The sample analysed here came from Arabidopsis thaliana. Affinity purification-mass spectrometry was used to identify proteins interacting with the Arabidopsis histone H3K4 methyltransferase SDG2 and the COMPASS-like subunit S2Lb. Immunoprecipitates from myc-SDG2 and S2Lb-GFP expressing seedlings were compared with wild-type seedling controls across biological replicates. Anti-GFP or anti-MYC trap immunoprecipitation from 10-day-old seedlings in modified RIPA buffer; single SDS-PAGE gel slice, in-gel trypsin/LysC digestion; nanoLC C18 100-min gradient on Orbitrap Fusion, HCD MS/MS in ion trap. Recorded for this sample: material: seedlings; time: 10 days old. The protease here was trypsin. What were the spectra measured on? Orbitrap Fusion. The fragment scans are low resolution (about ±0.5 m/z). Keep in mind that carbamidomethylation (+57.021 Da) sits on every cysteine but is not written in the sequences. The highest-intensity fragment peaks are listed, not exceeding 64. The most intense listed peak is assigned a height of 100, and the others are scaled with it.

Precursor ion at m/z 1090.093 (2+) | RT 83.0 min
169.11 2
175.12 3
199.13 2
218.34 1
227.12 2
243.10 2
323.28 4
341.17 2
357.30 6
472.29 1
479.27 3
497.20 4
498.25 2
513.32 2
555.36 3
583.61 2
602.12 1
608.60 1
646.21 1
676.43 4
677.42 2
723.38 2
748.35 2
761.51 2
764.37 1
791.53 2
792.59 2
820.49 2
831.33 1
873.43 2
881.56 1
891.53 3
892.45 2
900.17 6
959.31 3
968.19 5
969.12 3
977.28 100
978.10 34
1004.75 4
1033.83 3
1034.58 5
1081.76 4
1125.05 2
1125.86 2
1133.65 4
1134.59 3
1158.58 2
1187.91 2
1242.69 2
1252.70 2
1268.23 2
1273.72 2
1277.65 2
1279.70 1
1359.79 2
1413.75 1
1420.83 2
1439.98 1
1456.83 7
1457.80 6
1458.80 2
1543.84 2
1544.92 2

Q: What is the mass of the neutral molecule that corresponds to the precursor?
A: Result 2178.171 Da; calc: (m/z − 1.00728) × 2.

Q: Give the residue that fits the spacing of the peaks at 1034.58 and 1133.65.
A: Observed 99.07, residue mass 99.07, matched to valine (V).

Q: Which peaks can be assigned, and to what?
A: y(1) +R 175.12, y(4) +PQI 513.32, y(5) +Y 676.43, y(8) +QDD 1034.58, y(9) +V 1133.65, y(12) +PLL 1456.83, y(13) +S 1543.84, y(16)^2 +PAS 900.17, y(18)^2 +PG 977.28, y(19)^2 +L 1033.83, b(9) 820.49, y(18)-18^2 968.19, y(5) iso1 677.42, y(9) iso1 1134.59, y(12) iso1 1457.80, y(13) iso1 1544.92

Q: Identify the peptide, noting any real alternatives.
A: LLPGPASSPLLVQDDYPQIR - 99%

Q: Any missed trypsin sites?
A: Count: 0.

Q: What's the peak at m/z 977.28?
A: The ion y(18)^2 gives the peak at m/z 977.28; it corresponds to the last 18 residues (PGPASSPLLVQDDYPQIR), charge 2+.

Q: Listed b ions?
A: b9.